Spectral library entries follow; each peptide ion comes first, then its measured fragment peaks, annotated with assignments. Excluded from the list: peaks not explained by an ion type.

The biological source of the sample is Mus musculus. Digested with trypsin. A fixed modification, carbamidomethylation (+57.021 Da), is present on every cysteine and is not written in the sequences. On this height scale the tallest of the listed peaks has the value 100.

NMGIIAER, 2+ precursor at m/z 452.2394
-----
658.388/100 (y6+)
488.282/42 (y4+)
218.096/28 (a2+)
246.090/26 (b2+)
175.119/19 (y1+)
375.199/17 (y3+)
601.366/16 (y5+)
303.112/15 (b3+)
104.053/8 (Imm-M)
229.064/7 (b2-NH3+)
358.171/6 (y3-NH3+)
286.085/4 (b3-NH3+)
284.197/4 (GII internal)
789.431/4 (y7+)
287.134/3 (y2-NH3+)
158.092/3 (y1-NH3+)
471.258/3 (y4-NH3+)
304.160/2 (y2+)
143.118/2 (GI-CO internal)
201.087/2 (AE internal)
355.232/2 (GIIA internal)
189.069/2 (MG internal)
641.363/2 (y6-NH3+)
171.112/1 (GI internal)
443.236/1 (precursor-H2O++)
112.087/1 (Imm-R-NH3)
102.055/1 (Imm-E)
-----
Confidence in the match: 0.99

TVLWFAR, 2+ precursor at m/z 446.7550
-----
173.128/100 (a2+)
692.387/78 (y5+)
579.303/39 (y4+)
120.081/34 (Imm-F)
201.123/32 (b2+)
393.224/22 (y3+)
175.119/14 (y1+)
300.170/9 (LW internal)
376.197/6 (y3-NH3+)
159.092/5 (Imm-W)
246.156/3 (y2+)
562.277/3 (y4-NH3+)
791.452/3 (y6+)
229.129/2 (y2-NH3+)
675.360/2 (y5-NH3+)
158.093/2 (y1-NH3+)
306.159/2 (WF-CO internal)
314.207/2 (b3+)
334.154/2 (WF internal)
219.112/1 (FA internal)
112.087/1 (Imm-R-NH3)
281.642/1 (y4-NH3++)
-----
Confidence in the match: 0.99

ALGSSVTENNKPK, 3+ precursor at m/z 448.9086
-----
157.133/100 (a2+)
830.434/50 (y7+)
129.102/45 (y1-H2O+)
580.799/29 (y11++)
365.193/26 (y6++)
147.113/22 (y1+)
185.129/21 (b2+)
244.165/20 (y2+)
258.144/19 (LGS internal)
102.055/18 (Imm-E)
729.385/17 (y6+)
214.082/17 (GSS-H2O internal)
508.773/15 (y9++)
130.086/11 (y1-NH3+)
415.720/11 (y7++)
600.345/10 (y5+)
465.256/9 (y8++)
929.503/8 (y8+)
240.134/7 (LGS-H2O internal)
813.410/7 (y7-NH3+)
571.795/6 (y11-H2O++)
224.139/6 (b3-H2O+)
232.092/5 (GSS internal)
499.768/5 (y9-H2O++)
1016.550/5 (y9+)
552.291/4 (y10++)
-----
Confidence in the match: 0.99